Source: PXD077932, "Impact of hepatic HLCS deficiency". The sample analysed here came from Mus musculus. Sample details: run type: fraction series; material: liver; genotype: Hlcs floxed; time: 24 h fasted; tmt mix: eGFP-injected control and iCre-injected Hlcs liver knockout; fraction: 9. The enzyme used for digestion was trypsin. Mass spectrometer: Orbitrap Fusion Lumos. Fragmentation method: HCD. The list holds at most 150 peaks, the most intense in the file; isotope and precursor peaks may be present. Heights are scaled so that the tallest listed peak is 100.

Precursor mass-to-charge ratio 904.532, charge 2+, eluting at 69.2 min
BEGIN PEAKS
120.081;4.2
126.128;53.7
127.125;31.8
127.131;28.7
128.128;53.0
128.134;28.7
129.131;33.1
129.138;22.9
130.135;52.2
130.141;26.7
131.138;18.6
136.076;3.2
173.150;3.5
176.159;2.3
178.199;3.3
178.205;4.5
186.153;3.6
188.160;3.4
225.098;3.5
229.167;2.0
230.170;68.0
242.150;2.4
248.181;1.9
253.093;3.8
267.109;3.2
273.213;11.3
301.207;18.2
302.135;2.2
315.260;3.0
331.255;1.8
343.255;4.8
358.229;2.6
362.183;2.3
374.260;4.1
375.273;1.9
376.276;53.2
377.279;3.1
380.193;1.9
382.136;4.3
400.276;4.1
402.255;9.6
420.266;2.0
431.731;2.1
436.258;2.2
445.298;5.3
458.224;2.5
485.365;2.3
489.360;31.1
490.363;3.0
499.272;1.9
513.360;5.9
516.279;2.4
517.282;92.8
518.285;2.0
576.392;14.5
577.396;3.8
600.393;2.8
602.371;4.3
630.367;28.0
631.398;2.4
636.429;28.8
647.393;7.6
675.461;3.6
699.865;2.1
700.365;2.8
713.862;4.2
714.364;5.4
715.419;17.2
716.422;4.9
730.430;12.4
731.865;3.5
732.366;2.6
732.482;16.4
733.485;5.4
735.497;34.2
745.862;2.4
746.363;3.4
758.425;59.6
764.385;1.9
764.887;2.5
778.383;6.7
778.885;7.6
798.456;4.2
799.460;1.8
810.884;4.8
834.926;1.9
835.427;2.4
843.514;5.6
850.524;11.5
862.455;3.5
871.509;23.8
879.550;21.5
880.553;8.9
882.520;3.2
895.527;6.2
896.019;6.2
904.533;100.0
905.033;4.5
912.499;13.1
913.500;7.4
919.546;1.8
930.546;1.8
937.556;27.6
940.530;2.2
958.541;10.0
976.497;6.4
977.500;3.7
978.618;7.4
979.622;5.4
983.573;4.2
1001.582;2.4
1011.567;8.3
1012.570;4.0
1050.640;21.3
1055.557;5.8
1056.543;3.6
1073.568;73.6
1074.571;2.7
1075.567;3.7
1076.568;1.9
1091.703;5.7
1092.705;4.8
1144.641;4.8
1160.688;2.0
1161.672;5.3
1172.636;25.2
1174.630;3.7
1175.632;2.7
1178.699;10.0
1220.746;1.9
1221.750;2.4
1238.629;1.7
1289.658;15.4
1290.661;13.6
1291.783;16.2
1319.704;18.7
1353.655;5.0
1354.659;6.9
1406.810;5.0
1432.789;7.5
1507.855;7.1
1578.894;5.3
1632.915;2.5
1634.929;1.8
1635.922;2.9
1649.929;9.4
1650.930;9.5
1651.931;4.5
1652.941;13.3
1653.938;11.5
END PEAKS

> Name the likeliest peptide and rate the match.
{"(tmt)-ATDLQLSDVFLK(tmt)": "high, 99%"}

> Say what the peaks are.
376.276 y1
489.360 y2
636.429 y3
735.497 y4
850.524 y5
937.556 y6
1050.640 y7
1178.699 y8
1291.783 y9
1406.810 y10
1507.855 y11
301.207 b1
402.255 b2
517.282 b3
630.367 b4
758.425 b5
871.509 b6
958.541 b7
1073.568 b8
1172.636 b9
1319.704 b10
1432.789 b11
919.546 y6-H2O
1160.688 y8-H2O
1161.672 y8-NH3
499.272 b3-H2O
940.530 b7-H2O
1055.557 b8-H2O
1056.543 b8-NH3
273.213 a1
374.260 a2
602.371 a4
730.430 a5
843.514 a6
930.546 a7
1144.641 a9
895.527 prec-H2O^2+
904.533 prec^2+
242.150 int. LQ
302.135 int. SDV
458.224 int. TDLQ
120.081 imm F
230.170 tag ion
126.128 reporter
127.125 reporter
127.131 reporter
128.128 reporter
128.134 reporter
129.131 reporter
129.138 reporter
130.135 reporter
130.141 reporter
131.138 reporter
377.279 y1 isotope
490.363 y2 isotope
518.285 b3 isotope
905.033 prec^2+ isotope
1074.571 b8 isotope

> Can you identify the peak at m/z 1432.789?
At m/z 1432.789 the ion is b11, which denotes the first 11 residues (ATDLQLSDVFL), charge 1+.